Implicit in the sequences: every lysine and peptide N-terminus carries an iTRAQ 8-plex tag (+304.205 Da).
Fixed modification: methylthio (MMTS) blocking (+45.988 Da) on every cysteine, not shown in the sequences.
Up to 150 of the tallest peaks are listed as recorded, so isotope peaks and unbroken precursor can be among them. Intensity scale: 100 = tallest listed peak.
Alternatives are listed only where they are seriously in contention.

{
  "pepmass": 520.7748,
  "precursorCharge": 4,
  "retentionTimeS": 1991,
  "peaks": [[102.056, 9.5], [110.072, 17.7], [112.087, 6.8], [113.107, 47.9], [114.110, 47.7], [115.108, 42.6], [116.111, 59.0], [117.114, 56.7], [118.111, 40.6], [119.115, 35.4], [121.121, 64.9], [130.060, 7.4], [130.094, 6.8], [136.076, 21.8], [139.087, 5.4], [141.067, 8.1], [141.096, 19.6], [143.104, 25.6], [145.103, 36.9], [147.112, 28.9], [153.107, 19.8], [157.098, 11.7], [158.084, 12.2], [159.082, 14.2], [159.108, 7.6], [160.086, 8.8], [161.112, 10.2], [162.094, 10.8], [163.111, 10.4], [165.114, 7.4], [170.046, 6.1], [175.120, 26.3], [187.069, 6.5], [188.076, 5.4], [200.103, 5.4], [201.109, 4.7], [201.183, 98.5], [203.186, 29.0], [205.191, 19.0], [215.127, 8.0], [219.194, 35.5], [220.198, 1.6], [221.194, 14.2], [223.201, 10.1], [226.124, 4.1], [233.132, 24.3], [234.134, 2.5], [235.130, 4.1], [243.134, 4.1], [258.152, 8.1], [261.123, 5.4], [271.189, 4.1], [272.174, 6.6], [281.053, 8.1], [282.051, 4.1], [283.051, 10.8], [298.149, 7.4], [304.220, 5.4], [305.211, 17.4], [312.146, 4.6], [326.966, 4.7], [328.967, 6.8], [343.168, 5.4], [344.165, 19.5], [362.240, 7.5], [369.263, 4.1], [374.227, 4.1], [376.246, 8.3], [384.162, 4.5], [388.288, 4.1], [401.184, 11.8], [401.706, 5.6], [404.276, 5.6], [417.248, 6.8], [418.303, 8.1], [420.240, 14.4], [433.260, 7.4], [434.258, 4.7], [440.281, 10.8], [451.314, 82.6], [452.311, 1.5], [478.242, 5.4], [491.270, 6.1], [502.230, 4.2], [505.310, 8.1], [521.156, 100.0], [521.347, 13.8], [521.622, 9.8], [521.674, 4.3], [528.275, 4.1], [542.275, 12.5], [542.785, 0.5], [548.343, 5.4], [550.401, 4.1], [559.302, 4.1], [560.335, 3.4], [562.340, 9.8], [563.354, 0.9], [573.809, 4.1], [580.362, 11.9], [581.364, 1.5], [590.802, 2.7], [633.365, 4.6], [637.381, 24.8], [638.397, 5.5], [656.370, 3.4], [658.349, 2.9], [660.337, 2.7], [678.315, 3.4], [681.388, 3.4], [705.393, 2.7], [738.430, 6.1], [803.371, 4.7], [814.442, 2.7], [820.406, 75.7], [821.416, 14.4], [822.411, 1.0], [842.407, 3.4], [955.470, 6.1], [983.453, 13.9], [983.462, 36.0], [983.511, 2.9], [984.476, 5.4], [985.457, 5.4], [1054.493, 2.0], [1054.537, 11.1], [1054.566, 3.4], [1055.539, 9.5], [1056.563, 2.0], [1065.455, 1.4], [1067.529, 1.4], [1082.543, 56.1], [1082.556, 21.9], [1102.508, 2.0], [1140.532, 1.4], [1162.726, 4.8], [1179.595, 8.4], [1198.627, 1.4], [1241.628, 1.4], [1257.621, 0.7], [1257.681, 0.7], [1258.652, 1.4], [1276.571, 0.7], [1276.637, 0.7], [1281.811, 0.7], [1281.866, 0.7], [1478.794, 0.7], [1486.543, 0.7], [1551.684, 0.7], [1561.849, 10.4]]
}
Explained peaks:
mz,ion
451.314,y(1)+ +K
580.362,y(2)+ +E
637.381,y(3)+ +G
738.430,y(4)+ +T
420.240,b(1)+ +D
820.406,b(4)+ +RED
1082.543,b(6)+ +YV
1179.595,b(7)+ +P
401.706,b(4)-H2O++
548.343,a(2)+
102.056,imm E
112.087,imm R-NH3
136.076,imm Y
305.211,whole tag
113.107,reporter
114.110,reporter
115.108,reporter
116.111,reporter
117.114,reporter
118.111,reporter
119.115,reporter
121.121,reporter
581.364,y(2)+ 13C
821.416,b(4)+ 13C
First choice: DREDYVPYTGEK (0.99)
Formula: C78[13C]14H142N22[15N]2O30; Theoretical neutral mass: 2079.0734 Da; Precursor error: -1.6 ppm; Matched intensity: 40%; Backbone bonds with an ion: 8 of 11; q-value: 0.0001; Protein: Tropomodulin-3 (TMOD3, Q9NYL9); Position in protein: 82-93; Organism: Homo sapiens; Precursor neutral mass: 2079.070 Da; Residues the ladder does not order: R2-D4, Y5-V6

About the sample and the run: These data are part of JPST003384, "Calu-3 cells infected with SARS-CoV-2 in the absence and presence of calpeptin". The analysed material came from Homo sapiens. Conditions of this sample: strain: Calu-3; material: cells. Digestion protease: trypsin. Acquired on TripleTOF 5600.